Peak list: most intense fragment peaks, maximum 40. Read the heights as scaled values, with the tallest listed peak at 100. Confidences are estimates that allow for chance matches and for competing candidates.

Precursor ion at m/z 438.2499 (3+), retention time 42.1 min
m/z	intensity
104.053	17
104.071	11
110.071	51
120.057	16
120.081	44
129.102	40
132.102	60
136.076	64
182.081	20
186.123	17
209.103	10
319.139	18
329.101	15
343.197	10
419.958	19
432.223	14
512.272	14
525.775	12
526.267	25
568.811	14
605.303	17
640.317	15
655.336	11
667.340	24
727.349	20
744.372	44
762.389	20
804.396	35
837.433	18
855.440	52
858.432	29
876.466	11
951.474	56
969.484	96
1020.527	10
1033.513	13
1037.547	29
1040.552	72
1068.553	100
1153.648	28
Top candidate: SPRQGNSKNVLL
Confidence: 99%
PTMs: none; Chemical formula: C55H97N19O18; Error: +1.5 ppm; Explained intensity: 44%; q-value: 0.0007; Protein's organism: Homo sapiens
Peak assignments:
1068.553,b10
969.484,b9
1040.552,a10
132.102,y1
951.474,b9-H2O
855.440,b8
526.267,b5
727.349,b7
837.433,b8-H2O
640.317,b6
525.775,b10-H2O++

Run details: Material from Homo sapiens was analysed. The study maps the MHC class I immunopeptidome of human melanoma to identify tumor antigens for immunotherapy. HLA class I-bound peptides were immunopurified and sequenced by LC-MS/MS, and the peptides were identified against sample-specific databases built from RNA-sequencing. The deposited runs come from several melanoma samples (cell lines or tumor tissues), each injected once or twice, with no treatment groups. Conditions of this sample: extract: MHC class I immunoprecipitated peptides. Data were acquired on peptides that had not been treated with a protease. Source instrument: orbitrap.